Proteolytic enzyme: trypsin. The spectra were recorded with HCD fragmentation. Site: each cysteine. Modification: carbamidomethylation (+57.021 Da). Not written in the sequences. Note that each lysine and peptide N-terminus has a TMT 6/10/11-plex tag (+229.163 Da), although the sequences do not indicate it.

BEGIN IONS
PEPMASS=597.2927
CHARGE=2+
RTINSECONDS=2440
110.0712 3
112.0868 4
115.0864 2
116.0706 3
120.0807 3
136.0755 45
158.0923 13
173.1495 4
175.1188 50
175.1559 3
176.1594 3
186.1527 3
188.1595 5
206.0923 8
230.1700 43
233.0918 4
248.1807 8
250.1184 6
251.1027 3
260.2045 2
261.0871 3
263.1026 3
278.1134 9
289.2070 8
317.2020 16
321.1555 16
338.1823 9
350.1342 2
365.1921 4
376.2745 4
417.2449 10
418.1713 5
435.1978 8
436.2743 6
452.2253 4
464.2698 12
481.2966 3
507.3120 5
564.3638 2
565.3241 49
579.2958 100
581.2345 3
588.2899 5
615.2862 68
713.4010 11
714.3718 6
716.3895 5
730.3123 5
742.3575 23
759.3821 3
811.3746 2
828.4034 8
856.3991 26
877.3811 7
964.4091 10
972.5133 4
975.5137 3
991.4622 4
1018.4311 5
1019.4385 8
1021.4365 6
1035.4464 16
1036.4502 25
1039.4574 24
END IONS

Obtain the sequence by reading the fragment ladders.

In neutral form, the 2+ precursor at m/z 597.2927 has a mass of 1192.571 Da.

Take water plus a proton (19.018) as the start and read the y series from the C-terminus:
y1 175.1188: +156.1010 = R
y2 338.1823: +163.0635 = Y
y3 452.2253: +114.0430 = N
y4 615.2862: +163.0609 = Y
y5 730.3123: +115.0261 = D
y6 877.3811: +147.0688 = F
Subtract the last y ion from the whole peptide (MH+): 316.20 = S with the terminal +229.16

From the N-terminus, the b series, with one proton (1.007) as its origin:
b1 317.2020: +316.1947 = S with the terminal +229.16
b2 464.2698: +147.0678 = F
b3 579.2958: +115.0260 = D
b4 742.3575: +163.0617 = Y
b5 856.3991: +114.0416 = N
Taking water and the last b ion from MH+ leaves 319.17 = a mass that would fit R + Y

Matched to SFDYNYR, 1192.572 Da calc.

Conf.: 99%
Fragment ions: immonium R-NH3 (112.0868) | immonium F (120.0807) | immonium Y (136.0755) | y1-NH3+ (158.0923) | y1+ (175.1188) | cleaved tag (230.1700) | int(YN-CO) (250.1184) | int(FD) (263.1026) | int(YN) (278.1134) | a1+ (289.2070) | b1+ (317.2020) | y2-NH3+ (321.1555) | y2+ (338.1823) | y3-NH3+ (435.1978) | a2+ (436.2743) | y3+ (452.2253) | b2+ (464.2698) | b3+ (579.2958) | parent-H2O++ (588.2899) | y4+ (615.2862) | y5+ (730.3123) | b4+ (742.3575) | a5+ (828.4034) | b5+ (856.3991) | y6+ (877.3811)